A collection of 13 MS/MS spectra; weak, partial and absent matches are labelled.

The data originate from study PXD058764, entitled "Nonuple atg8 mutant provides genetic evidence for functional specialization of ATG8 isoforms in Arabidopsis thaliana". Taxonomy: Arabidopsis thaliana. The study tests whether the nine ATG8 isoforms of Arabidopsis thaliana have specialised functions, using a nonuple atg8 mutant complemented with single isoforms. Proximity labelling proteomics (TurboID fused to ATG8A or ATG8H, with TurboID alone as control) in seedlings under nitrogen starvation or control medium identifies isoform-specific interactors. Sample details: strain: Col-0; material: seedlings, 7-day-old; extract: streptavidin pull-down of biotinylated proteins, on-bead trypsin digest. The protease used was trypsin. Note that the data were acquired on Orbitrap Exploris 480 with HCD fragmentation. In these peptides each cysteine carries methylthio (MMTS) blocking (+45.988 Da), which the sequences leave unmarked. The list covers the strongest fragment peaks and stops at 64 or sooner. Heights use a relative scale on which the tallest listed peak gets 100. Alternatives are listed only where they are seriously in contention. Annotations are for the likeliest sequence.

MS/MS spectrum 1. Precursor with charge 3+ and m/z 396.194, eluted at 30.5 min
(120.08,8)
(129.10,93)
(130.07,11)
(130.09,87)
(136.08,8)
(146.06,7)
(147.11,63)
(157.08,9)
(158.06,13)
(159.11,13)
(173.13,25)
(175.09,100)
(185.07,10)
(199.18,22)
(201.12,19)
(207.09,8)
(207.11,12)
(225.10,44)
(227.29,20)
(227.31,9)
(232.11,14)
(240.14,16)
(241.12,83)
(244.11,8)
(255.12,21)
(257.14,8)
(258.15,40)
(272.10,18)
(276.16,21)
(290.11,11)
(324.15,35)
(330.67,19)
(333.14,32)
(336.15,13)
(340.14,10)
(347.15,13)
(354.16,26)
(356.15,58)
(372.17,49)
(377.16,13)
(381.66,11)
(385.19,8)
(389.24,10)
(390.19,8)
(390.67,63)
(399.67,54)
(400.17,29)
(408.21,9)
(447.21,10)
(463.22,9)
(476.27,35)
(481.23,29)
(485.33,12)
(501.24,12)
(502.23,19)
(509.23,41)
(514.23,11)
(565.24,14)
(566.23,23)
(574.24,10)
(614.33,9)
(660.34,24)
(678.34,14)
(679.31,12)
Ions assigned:
* 147.11 = y1
* 276.16 = y2
* 389.24 = y3
* 476.27 = y4
* 678.34 = y5
* 408.21 = y6²⁺
* 225.10 = b2
* 372.17 = b3
* 509.23 = b4
* 255.12 = b4²⁺
* 356.15 = b5²⁺
* 399.67 = b6²⁺
* 129.10 = y1-H2O
* 130.09 = y1-NH3
* 258.15 = y2-H2O
* 660.34 = y5-H2O
* 330.67 = y5-H2O²⁺
* 207.09 = b2-H2O
* 354.16 = b3-H2O
* 347.15 = b5-H2O²⁺
* 390.67 = b6-H2O²⁺
* 447.21 = b7-H2O²⁺
* 481.23 = a4
* 390.19 = p-H2O³⁺
* 173.13 = internal SL-CO
* 201.12 = internal SL
* 272.10 = internal W[+15.9949]S-H2O
* 290.11 = internal W[+15.9949]S
* 340.14 = internal HW[+15.9949]
* 574.24 = internal SFHW[+15.9949]
* 120.08 = imm F
Plausible peptides: {"HSFHW[+15.9949]SLEK": "good"}
Calculated mass: 1185.5567 Da

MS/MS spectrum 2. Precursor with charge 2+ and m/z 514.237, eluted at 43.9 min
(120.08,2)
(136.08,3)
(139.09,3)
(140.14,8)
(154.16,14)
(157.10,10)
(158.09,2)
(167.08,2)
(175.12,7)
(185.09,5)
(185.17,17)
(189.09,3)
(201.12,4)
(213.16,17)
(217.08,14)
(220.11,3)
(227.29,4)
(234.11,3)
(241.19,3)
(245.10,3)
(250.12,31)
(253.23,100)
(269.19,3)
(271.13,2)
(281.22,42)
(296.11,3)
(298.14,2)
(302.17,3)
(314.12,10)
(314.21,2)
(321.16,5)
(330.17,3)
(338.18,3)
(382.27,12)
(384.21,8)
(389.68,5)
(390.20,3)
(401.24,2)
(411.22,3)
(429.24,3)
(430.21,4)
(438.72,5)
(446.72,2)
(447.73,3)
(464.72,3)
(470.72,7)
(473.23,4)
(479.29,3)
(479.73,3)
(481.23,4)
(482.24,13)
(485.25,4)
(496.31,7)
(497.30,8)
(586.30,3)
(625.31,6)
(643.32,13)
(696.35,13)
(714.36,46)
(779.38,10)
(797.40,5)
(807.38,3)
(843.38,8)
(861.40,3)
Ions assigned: no ion series assigned
Plausible peptides: not identified

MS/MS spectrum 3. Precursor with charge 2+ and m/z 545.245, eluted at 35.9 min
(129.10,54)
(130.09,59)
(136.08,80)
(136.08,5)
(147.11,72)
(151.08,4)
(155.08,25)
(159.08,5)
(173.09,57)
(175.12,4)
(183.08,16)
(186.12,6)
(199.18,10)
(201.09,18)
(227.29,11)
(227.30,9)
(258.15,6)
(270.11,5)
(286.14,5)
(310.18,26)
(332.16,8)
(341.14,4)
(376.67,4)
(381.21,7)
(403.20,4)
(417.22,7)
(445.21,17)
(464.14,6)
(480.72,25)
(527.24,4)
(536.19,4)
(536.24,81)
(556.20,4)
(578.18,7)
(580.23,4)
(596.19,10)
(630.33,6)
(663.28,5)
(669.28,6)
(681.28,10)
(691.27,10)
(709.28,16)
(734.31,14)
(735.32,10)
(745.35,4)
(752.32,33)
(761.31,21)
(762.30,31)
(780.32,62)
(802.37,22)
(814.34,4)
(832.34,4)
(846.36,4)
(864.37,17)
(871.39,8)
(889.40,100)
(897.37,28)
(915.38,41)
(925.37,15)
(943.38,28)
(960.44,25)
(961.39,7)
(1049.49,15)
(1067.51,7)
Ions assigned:
* 147.11 = y1
* 310.18 = y2
* 381.21 = y3
* 745.35 = y6
* 802.37 = y7
* 889.40 = y8
* 445.21 = y8²⁺
* 960.44 = y9
* 480.72 = y9²⁺
* 201.09 = b2
* 596.19 = b6
* 709.28 = b7
* 780.32 = b8
* 943.38 = b9
* 129.10 = y1-H2O
* 130.09 = y1-NH3
* 871.39 = y8-H2O
* 183.08 = b2-H2O
* 270.11 = b3-H2O
* 464.14 = b5-H2O
* 578.18 = b6-H2O
* 691.27 = b7-H2O
* 762.30 = b8-H2O
* 925.37 = b9-H2O
* 173.09 = a2
* 681.28 = a7
* 752.32 = a8
* 915.38 = a9
* 536.24 = p-H2O²⁺
* 159.08 = internal AS
* 136.08 = imm Y
Plausible peptides: {"EASGDNLAYK plus a sodium ion in place of a proton (+21.982 Da), site not determined": "good"}

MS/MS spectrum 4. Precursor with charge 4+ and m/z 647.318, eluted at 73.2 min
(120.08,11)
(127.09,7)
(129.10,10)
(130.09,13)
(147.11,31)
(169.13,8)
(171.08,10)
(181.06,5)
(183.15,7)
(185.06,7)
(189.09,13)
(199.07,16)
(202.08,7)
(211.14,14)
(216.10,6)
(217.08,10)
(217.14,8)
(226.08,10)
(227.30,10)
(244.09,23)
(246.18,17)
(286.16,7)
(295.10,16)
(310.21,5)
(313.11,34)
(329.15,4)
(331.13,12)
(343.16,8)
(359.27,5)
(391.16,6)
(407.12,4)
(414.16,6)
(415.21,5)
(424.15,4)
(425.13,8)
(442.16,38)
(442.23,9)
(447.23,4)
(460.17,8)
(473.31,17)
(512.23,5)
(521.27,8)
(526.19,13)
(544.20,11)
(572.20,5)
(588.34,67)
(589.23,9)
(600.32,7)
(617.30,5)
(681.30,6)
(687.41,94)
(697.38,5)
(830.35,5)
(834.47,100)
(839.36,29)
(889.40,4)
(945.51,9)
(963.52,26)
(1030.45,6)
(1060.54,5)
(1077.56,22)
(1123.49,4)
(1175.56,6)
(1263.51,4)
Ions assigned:
* 147.11 = y1
* 415.21 = y3
* 839.36 = y14²⁺
* 600.32 = b7
* 697.38 = b8
* 129.10 = y1-H2O
* 130.09 = y1-NH3
* 512.23 = y4-H2O
* 830.35 = y14-H2O²⁺
* 217.14 = a2
Plausible peptides: {"IMGAAGVPLVPGYHGHEQD[+14.0157]IDHMK": "speculative", "IMGAAGVPLVPGYHGHEQDID[+14.0157]HMK": "speculative", "YFVEEVITGYDETDLHRSWVK": "speculative", "IMGAAGVPLVPGYHGHE[+14.0157]QDIDHMK": "speculative"}

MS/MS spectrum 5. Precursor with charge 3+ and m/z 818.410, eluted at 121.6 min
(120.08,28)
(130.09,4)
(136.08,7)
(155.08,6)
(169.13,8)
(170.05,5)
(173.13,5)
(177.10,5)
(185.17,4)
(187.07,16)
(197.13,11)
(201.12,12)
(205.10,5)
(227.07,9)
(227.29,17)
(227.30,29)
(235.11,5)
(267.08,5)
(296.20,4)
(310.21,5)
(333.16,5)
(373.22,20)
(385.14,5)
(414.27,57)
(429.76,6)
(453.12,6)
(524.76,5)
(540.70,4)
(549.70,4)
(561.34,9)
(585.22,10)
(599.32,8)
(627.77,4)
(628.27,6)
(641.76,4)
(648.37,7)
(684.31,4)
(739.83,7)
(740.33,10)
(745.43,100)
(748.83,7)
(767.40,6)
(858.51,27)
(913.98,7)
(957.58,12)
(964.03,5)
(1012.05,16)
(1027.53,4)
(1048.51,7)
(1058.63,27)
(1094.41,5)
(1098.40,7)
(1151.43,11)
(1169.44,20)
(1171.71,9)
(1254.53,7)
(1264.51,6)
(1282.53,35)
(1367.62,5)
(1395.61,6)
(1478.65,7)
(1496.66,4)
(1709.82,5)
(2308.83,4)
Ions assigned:
* 414.27 = y4
* 561.34 = y5
* 648.37 = y6
* 745.43 = y7
* 373.22 = y7²⁺
* 858.51 = y8
* 429.76 = y8²⁺
* 957.58 = y9
* 1058.63 = y10
* 1171.71 = y11
* 453.12 = b4
* 1098.40 = b10
* 1169.44 = b11
* 1282.53 = b12
* 1395.61 = b13
* 1496.66 = b14
* 130.09 = y1-NH3
* 227.07 = b2-H2O
* 1151.43 = b11-H2O
* 1264.51 = b12-H2O
* 1478.65 = b14-H2O
* 1254.53 = a12
* 1367.62 = a13
* 155.08 = internal PG
* 169.13 = internal PV-CO
* 173.13 = internal TV-CO
* 187.07 = internal DA
* 197.13 = internal PV
* 201.12 = internal TV
* 235.11 = internal SF
* 310.21 = internal VLP
* 599.32 = internal PSFPGI
* 120.08 = imm F
* 136.08 = imm Y
Plausible peptides: {"EDGEPVGYNDALITVLPSFPGIK + a sodium ion in place of a proton (+21.982 Da) (site open)": "good"}

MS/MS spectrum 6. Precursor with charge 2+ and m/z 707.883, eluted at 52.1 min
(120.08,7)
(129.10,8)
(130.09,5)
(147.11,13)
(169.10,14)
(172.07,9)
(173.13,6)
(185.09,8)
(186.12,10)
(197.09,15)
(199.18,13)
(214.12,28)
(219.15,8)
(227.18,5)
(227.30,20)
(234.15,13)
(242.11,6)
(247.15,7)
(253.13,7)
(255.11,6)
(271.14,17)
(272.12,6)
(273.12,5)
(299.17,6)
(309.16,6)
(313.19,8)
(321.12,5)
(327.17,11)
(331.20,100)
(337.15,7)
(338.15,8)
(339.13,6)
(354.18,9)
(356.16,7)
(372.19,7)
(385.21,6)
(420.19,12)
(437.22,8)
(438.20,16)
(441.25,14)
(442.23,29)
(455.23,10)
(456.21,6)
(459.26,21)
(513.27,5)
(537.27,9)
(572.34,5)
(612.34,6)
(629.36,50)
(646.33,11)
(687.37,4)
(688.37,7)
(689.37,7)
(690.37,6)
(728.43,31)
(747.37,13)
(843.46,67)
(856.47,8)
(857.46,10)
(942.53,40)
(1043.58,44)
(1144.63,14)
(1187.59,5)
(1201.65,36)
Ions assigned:
* 147.11 = y1
* 234.15 = y2
* 331.20 = y3
* 459.26 = y4
* 572.34 = y5
* 629.36 = y6
* 728.43 = y7
* 843.46 = y8
* 942.53 = y9
* 1043.58 = y10
* 1144.63 = y11
* 1201.65 = y12
* 214.12 = b2
* 271.14 = b3
* 372.19 = b4
* 129.10 = y1-H2O
* 130.09 = y1-NH3
* 313.19 = y3-H2O
* 441.25 = y4-H2O
* 442.23 = y4-NH3
* 612.34 = y6-NH3
* 197.09 = b2-NH3
* 253.13 = b3-H2O
* 354.18 = b4-H2O
* 455.23 = b5-H2O
* 456.21 = b5-NH3
* 186.12 = a2
* 172.07 = internal NG
* 185.09 = internal PS
* 255.11 = internal NGT-H2O
* 272.12 = internal N[+0.9840]VG
* 273.12 = internal NGT
* 299.17 = internal GIQ
* 385.21 = internal N[+0.9840]VGI
Plausible peptides: {"VNGTTVN[+0.9840]VGIQPSK": "firm"}
Calculated mass: 1413.7464 Da; Source protein: Large ribosomal subunit protein uL24z (RPL26A, P51414); Position in protein: 89-102

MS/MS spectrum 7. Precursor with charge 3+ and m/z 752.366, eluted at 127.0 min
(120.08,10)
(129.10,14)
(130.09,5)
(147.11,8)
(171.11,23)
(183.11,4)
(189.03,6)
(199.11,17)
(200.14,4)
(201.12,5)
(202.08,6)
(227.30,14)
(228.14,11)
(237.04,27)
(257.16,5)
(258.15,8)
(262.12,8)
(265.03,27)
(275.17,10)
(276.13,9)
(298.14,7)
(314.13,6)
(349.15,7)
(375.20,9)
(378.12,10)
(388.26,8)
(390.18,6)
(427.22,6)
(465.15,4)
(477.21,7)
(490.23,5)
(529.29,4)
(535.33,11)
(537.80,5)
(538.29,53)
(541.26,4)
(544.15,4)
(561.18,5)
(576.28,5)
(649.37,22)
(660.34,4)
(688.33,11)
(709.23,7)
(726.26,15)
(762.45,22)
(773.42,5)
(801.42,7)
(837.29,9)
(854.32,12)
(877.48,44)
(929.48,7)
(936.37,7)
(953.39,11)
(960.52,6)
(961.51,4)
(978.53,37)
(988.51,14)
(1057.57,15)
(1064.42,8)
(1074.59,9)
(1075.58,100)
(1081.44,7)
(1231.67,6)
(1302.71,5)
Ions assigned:
* 147.11 = y1
* 275.17 = y2
* 388.26 = y3
* 535.33 = y4
* 649.37 = y5
* 762.45 = y6
* 877.48 = y7
* 978.53 = y8
* 1075.58 = y9
* 538.29 = y9²⁺
* 1231.67 = y11
* 1302.71 = y12
* 265.03 = b2
* 378.12 = b3
* 465.15 = b4
* 726.26 = b6
* 854.32 = b7
* 953.39 = b8
* 1081.44 = b10
* 129.10 = y1-H2O
* 130.09 = y1-NH3
* 257.16 = y2-H2O
* 258.15 = y2-NH3
* 960.52 = y8-H2O
* 961.51 = y8-NH3
* 1057.57 = y9-H2O
* 529.29 = y9-H2O²⁺
* 561.18 = b5-H2O
* 709.23 = b6-NH3
* 837.29 = b7-NH3
* 936.37 = b8-NH3
* 1064.42 = b10-NH3
* 237.04 = a2
* 171.11 = internal VA
* 183.11 = internal LS-H2O
* 199.11 = internal PT
* 200.14 = internal QV-CO
* 201.12 = internal LS
* 202.08 = internal SN
* 228.14 = internal QV
* 262.12 = internal NF
* 276.13 = internal FQ
* 314.13 = internal PTN[+0.9840]
* 349.15 = internal SNF
* 375.20 = internal FQV
* 390.18 = internal NFQ
* 427.22 = internal PTN[+0.9840]I
* 490.23 = internal N[+0.9840]INF
* 541.26 = internal PTN[+0.9840]IN
* 688.33 = internal PTN[+0.9840]INF
* 120.08 = imm F
Plausible peptides: {"DCLSNFQVAGVPTN[+0.9840]INFLQK": "firm"}
Calculated mass: 2254.0762 Da

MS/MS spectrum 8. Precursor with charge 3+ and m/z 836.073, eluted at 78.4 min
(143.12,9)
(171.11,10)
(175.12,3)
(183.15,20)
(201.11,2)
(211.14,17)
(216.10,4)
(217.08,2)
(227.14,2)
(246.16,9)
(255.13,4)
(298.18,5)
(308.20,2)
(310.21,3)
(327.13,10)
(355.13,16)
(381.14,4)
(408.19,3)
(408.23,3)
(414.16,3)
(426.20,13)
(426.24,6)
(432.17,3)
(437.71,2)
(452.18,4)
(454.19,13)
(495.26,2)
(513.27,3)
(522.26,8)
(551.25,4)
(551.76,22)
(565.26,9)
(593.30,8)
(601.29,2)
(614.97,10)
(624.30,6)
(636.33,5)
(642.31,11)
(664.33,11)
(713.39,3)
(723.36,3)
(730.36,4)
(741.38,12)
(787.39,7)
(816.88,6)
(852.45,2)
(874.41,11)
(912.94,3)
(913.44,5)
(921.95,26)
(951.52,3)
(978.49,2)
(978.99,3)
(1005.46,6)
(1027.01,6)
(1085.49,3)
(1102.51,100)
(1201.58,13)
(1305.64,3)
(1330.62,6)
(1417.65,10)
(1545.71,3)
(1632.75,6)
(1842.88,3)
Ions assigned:
* 175.12 = y1
* 246.16 = y2
* 593.30 = y5
* 730.36 = y6
* 787.39 = y7
* 437.71 = y8²⁺
* 1005.46 = y9
* 1102.51 = y10
* 551.76 = y10²⁺
* 1201.58 = y11
* 601.29 = y11²⁺
* 1330.62 = y12
* 1417.65 = y13
* 1545.71 = y14
* 1632.75 = y15
* 816.88 = y15²⁺
* 1842.88 = y17
* 921.95 = y17²⁺
* 978.49 = y18²⁺
* 1027.01 = y19²⁺
* 171.11 = b2
* 454.19 = b5
* 551.25 = b6
* 664.33 = b7
* 1305.64 = b13
* 1085.49 = y10-NH3
* 912.94 = y17-H2O²⁺
* 913.44 = y17-NH3²⁺
* 143.12 = a2
* 426.20 = a5
* 636.33 = a7
* 183.15 = internal PL-CO
* 211.14 = internal PL
* 216.10 = internal SQ
* 217.08 = internal SE
* 298.18 = internal PLS
* 308.20 = internal PLP
* 355.13 = internal AN[-17.0265]GE
* 381.14 = internal N[-17.0265]GEP
* 426.24 = internal PLSQ
* 432.17 = internal SQSE
* 513.27 = internal PLSQS
* 642.31 = internal PLSQSE
* 978.99 = y18²⁺ 13C
Plausible peptides: {"VAN[-17.0265]GEPLPLSQSEVPMSGHAFEAR": "fair"}

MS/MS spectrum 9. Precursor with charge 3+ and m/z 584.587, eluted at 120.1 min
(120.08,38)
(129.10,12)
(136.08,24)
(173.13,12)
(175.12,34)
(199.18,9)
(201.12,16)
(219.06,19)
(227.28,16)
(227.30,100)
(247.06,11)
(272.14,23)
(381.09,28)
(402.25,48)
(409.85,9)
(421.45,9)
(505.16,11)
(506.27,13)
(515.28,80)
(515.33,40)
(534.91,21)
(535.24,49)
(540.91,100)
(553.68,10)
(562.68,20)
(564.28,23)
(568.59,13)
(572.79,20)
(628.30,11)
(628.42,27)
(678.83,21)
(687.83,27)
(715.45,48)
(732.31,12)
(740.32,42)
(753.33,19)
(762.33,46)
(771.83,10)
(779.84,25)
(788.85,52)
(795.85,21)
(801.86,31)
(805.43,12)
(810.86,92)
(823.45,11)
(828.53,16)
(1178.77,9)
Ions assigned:
* 175.12 = y1
* 402.25 = y3
* 515.33 = y4
* 628.42 = y5
* 715.45 = y6
* 828.53 = y7
* 572.79 = y9²⁺
* 687.83 = y11²⁺
* 762.33 = y12²⁺
* 810.86 = y13²⁺
* 540.91 = y13³⁺
* 272.14 = y2-NH3
* 564.28 = y9-NH3²⁺
* 628.30 = y10-H2O²⁺
* 678.83 = y11-H2O²⁺
* 753.33 = y12-H2O²⁺
* 801.86 = y13-H2O²⁺
* 173.13 = internal LS-CO
* 201.12 = internal LS
* 219.06 = internal PC-CO
* 247.06 = internal PC
* 136.08 = imm Y
Plausible peptides: {"MPCTEDYLSLILNR + a calcium ion in place of two protons (+37.947 Da) (site open)": "good"}
Source protein: Albumin (ALB, P02769); Position in protein: 469-482

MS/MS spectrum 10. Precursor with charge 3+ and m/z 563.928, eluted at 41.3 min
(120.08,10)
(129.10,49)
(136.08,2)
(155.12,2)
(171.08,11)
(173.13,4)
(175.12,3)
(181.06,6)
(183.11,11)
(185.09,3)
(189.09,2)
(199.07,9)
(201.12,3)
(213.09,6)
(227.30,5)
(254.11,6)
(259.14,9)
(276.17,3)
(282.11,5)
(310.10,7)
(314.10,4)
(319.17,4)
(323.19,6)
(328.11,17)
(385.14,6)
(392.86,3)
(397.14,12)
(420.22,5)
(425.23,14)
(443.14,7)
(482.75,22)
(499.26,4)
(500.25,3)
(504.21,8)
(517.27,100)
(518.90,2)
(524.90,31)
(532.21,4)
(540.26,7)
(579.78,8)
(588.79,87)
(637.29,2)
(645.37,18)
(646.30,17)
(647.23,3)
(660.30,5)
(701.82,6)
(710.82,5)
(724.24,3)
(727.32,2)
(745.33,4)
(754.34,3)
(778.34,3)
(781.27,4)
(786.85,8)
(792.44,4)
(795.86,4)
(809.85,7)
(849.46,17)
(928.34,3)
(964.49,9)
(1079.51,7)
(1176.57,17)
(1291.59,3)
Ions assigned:
* 175.12 = y1
* 319.17 = y3
* 420.22 = y4
* 517.27 = y5
* 259.14 = y5²⁺
* 645.37 = y6
* 323.19 = y6²⁺
* 792.44 = y7
* 849.46 = y8
* 425.23 = y8²⁺
* 964.49 = y9
* 482.75 = y9²⁺
* 1079.51 = y10
* 540.26 = y10²⁺
* 1176.57 = y11
* 588.79 = y11²⁺
* 1291.59 = y12
* 646.30 = y12²⁺
* 710.82 = y13²⁺
* 745.33 = y14²⁺
* 795.86 = y15²⁺
* 201.12 = b2
* 499.26 = y5-H2O
* 500.25 = y5-NH3
* 579.78 = y11-H2O²⁺
* 637.29 = y12-H2O²⁺
* 701.82 = y13-H2O²⁺
* 786.85 = y15-H2O²⁺
* 183.11 = b2-H2O
* 173.13 = a2
* 171.08 = internal TS[-18.0106]
* 181.06 = internal S[-18.0106]E-H2O
* 185.09 = internal DP-CO
* 189.09 = internal TS
* 199.07 = internal S[-18.0106]E
* 213.09 = internal DP
* 276.17 = internal FK
* 314.10 = internal S[-18.0106]ED
* 328.11 = internal DPD
* 385.14 = internal PDDG
* 443.14 = internal DPDD
* 532.21 = internal PDDGF
* 660.30 = internal PDDGFK
* 120.08 = imm F
Plausible peptides: {"VTS[-18.0106]EDPDDGFKPTSGR": "tentative", "VTSE[-18.0106]DPDDGFKPTSGR": "speculative", "VT[-18.0106]SEDPDDGFKPTSGR": "speculative"}
The doubt is over which residue is modified.

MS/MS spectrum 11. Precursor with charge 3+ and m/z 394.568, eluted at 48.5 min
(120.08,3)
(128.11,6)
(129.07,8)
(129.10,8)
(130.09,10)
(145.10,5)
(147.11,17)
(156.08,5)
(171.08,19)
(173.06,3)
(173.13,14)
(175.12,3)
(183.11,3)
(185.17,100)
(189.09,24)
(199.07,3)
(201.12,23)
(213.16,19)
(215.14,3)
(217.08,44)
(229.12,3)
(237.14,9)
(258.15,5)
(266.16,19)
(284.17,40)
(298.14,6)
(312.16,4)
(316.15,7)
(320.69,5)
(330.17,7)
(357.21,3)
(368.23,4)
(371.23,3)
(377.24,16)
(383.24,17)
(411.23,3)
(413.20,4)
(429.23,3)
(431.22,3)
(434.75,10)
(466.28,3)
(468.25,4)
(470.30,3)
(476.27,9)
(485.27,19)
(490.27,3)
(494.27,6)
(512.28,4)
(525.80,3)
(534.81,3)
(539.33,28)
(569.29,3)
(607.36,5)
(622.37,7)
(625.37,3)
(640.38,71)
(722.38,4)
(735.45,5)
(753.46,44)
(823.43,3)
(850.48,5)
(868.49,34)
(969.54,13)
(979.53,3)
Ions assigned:
* 147.11 = y1
* 284.17 = y2
* 383.24 = y3
* 539.33 = y4
* 640.38 = y5
* 320.69 = y5²⁺
* 753.46 = y6
* 377.24 = y6²⁺
* 868.49 = y7
* 434.75 = y7²⁺
* 969.54 = y8
* 485.27 = y8²⁺
* 534.81 = y9²⁺
* 213.16 = b2
* 429.23 = b4
* 129.10 = y1-H2O
* 130.09 = y1-NH3
* 266.16 = y2-H2O
* 622.37 = y5-H2O
* 735.45 = y6-H2O
* 368.23 = y6-H2O²⁺
* 850.48 = y7-H2O
* 476.27 = y8-H2O²⁺
* 525.80 = y9-H2O²⁺
* 411.23 = b4-H2O
* 185.17 = a2
* 173.13 = internal VT-CO
* 183.11 = internal VT-H2O
* 189.09 = internal TD-CO
* 199.07 = internal TD-H2O
* 201.12 = internal VT
* 215.14 = internal LT
* 217.08 = internal TD
* 229.12 = internal DL
* 237.14 = internal VH
* 258.15 = internal TK[+27.9949]
* 298.14 = internal VTD-H2O
* 312.16 = internal TDL-H2O
* 316.15 = internal VTD
* 330.17 = internal TDL
* 357.21 = internal TK[+27.9949]V
* 371.23 = internal LTK[+27.9949]
* 431.22 = internal TDLT
* 470.30 = internal LTK[+27.9949]V
* 494.27 = internal TK[+27.9949]VH
Plausible peptides: {"LVTDLTK[+27.9949]VHK": "good"}
Calculated mass: 1180.6816 Da; Source protein: Albumin (ALB, P02769); Position in protein: 257-266

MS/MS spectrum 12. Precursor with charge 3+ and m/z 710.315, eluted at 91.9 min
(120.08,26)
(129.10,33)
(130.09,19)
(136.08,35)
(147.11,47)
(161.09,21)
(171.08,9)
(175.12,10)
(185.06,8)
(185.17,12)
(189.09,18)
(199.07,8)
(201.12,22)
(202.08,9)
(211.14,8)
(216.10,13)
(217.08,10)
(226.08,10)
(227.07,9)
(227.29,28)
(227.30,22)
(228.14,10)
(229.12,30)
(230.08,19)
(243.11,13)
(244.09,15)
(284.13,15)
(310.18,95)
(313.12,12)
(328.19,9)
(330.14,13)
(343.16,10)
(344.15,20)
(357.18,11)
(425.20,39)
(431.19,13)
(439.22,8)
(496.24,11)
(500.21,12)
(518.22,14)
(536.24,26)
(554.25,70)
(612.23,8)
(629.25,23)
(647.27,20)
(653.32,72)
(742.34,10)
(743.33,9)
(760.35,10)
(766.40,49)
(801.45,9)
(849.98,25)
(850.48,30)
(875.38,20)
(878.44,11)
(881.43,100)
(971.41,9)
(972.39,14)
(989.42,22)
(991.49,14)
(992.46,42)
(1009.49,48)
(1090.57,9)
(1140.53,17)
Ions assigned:
* 147.11 = y1
* 310.18 = y2
* 425.20 = y3
* 554.25 = y4
* 653.32 = y5
* 766.40 = y6
* 881.43 = y7
* 1009.49 = y8
* 1140.53 = y9
* 189.09 = b2
* 431.19 = b4
* 518.22 = b5
* 647.27 = b6
* 760.35 = b7
* 875.38 = b8
* 989.42 = b9
* 129.10 = y1-H2O
* 130.09 = y1-NH3
* 536.24 = y4-H2O
* 991.49 = y8-H2O
* 992.46 = y8-NH3
* 496.24 = y8-H2O²⁺
* 171.08 = b2-H2O
* 500.21 = b5-H2O
* 629.25 = b6-H2O
* 742.34 = b7-H2O
* 971.41 = b9-H2O
* 972.39 = b9-NH3
* 161.09 = a2
* 199.07 = internal SE-H2O
* 201.12 = internal LN[+0.9840]-CO
* 202.08 = internal NS
* 216.10 = internal SQ
* 217.08 = internal SE
* 229.12 = internal LN[+0.9840]
* 230.08 = internal N[+0.9840]N
* 243.11 = internal QN
* 244.09 = internal QD
* 328.19 = internal DLV
* 330.14 = internal SQN
* 343.16 = internal LN[+0.9840]N
* 344.15 = internal VED
* 357.18 = internal QDL
* 136.08 = imm Y
Plausible peptides: {"TSQNSELN[+0.9840]NMQDLVEDYK": "good", "TSQNSELNN[+0.9840]MQDLVEDYK": "speculative"}
The doubt is over which residue is modified.
Calculated mass: 2127.9266 Da; Source protein: Keratin, type II cytoskeletal 2 epidermal (KRT2, P35908); Position in protein: 248-265

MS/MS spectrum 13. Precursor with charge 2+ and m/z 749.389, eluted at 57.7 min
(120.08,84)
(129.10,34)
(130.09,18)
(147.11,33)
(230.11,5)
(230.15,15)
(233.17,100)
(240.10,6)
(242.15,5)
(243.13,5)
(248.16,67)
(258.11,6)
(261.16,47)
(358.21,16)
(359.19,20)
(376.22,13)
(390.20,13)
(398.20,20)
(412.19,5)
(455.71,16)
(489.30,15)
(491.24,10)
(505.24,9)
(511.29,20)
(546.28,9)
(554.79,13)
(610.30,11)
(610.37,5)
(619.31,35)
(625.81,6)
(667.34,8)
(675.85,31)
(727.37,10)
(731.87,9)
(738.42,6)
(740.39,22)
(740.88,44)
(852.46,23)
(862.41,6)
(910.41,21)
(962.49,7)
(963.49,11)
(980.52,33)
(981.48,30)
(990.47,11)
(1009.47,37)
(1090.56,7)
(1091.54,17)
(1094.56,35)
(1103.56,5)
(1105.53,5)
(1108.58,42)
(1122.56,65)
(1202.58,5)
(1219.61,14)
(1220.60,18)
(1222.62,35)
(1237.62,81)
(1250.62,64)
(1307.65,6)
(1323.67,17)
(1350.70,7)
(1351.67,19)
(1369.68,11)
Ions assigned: no ion series assigned
Plausible peptides: none found